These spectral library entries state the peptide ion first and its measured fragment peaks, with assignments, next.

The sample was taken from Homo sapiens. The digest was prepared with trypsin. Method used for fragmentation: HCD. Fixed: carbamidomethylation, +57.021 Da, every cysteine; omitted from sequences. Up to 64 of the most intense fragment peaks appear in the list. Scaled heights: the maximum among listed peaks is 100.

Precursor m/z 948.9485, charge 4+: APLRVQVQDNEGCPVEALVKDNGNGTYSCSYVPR
272.171=32 <y2>
311.172=8 <y5(2+)>
326.170=20 <PVE internal>
371.240=8 <y3>
397.206=18 <PVEA internal>
399.150=8
417.159=8
442.276=66
461.144=25 <NEGC internal>
510.292=20 <PVEAL internal>
532.182=21
588.226=7
606.238=16
621.335=15 <y5>
625.826=16 <b11(2+)>
660.237=16
665.410=19 <b6>
705.304=15
708.818=8
764.477=28 <b7>
773.323=18
781.366=21 <y6>
828.414=7
844.358=7
859.877=7
868.399=32 <y7>
873.424=30
892.529=24 <b8>
992.474=7 <y18-17(2+)>
996.511=29
1007.546=23 <b9>
1024.520=20
1031.471=26 <y8>
1053.527=100
1056.998=7 <y19-17(2+)>
1065.490=21 <y19(2+)>
1066.008=7
1121.587=7 <b10>
1122.596=8 <b10 isotope>
1124.565=77
1154.554=8 <y21-18(2+)>
1155.034=8 <y21-17(2+)>
1155.538=18 <y21-17(2+) isotope>
1163.556=55 <y21(2+)>
1174.535=13 <b32(3+)>
1175.540=17
1176.561=16
1189.551=18
1237.647=44
1250.641=9 <b11>
1273.599=17
1307.665=26 <b12>
1359.666=12
1365.725=28
1366.698=15
1376.691=9
1436.738=17
1439.693=17 <a13>
1450.663=9 <b13-17>
1467.681=25 <b13>
1468.706=23
1474.637=14 <y13>
1589.660=20 <y14>
1717.757=19 <y15>
Conf.: very likely